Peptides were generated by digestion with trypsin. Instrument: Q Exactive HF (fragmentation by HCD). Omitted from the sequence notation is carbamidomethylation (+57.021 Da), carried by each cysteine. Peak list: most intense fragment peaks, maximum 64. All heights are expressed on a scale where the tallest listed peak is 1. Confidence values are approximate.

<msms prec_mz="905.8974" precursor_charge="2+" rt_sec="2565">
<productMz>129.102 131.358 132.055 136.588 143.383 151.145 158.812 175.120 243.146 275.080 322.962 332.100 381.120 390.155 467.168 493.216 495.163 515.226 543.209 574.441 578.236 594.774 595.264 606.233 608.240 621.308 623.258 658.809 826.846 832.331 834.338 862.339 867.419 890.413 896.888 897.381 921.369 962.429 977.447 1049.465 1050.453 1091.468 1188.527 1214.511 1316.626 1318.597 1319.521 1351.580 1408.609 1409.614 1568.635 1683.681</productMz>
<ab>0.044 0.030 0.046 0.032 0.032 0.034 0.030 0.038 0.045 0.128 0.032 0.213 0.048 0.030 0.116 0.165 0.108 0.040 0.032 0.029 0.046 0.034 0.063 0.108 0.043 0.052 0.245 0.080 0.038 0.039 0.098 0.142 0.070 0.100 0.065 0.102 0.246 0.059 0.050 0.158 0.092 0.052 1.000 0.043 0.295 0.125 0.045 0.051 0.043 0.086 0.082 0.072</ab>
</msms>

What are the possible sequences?
- KNCGYPGISPEDCASR (high, 99%)

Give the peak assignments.
175.120 = y1; 243.146 = b2; 275.080 = int. NC; 332.100 = int. NCG; 381.120 = int. CGY; 493.216 = y4; 495.163 = int. NCGY; 594.774 = y11^2+; 595.264 = a5; 606.233 = b5-NH3; 608.240 = y5; 623.258 = b5; 834.338 = y7; 890.413 = b8; 896.888 = parent-H2O^2+; 897.381 = parent-NH3^2+; 921.369 = y8; 977.447 = b9; 1091.468 = y10; 1188.527 = y11; 1351.580 = y12; 1408.609 = y13; 1568.635 = y14

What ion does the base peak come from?
The peak at m/z 1188.527 belongs to y11, i.e. the last 11 residues (PGISPEDCASR), charge 1+.

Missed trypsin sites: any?
The chain stayed uncut after K1, which makes 1.

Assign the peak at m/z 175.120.
m/z 175.120 corresponds to y1, i.e. the last residue (R), charge 1+.